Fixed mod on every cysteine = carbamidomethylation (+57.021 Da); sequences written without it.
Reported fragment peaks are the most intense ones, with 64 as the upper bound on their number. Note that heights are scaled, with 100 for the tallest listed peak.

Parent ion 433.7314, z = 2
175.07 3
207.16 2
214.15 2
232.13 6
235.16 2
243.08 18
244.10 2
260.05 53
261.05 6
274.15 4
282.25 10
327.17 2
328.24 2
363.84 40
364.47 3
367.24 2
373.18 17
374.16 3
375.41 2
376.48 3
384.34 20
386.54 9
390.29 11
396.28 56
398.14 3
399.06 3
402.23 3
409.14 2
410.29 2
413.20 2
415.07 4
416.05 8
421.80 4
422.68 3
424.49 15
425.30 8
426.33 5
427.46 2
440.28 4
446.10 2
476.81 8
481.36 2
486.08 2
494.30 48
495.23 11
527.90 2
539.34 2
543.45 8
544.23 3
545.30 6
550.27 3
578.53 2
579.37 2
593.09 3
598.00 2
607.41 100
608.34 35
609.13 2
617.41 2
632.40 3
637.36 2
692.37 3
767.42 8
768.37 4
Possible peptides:
#1 VCLGYVR | fairly confident
Mods: only the fixed ones
Error: +0.3 ppm
Matched intensity: 55%
Protein: Uncharacterized protein (CHLRE_06g280050v5, A0A2K3DPK1)
Residues whose order the peaks leave open: G4-Y5
Assignments:
ion	m/z
y1	175.07
a2	232.13
b2-NH3	243.08
b2	260.05
y2	274.15
b3	373.18
b3 13C	374.16
y6(2+)	384.34
a4	402.23
y4	494.30
y4 13C	495.23
y5	607.41
y5 13C	608.34
b6	692.37
y6	767.42
y6 13C	768.37

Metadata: The sample was prepared from Chlamydomonas reinhardtii. Recorded for this sample: run type: fraction series; strain: UTEX 2337 (cell wall-less); material: whole cells; extract: nuclear extract (CelLytic PN kit); method: size exclusion fractionation (BioSep-SEC-s4000), Orbitrap Fusion; fraction: 27. Enzyme: trypsin. Expect fragment mass errors of up to 0.5 m/z.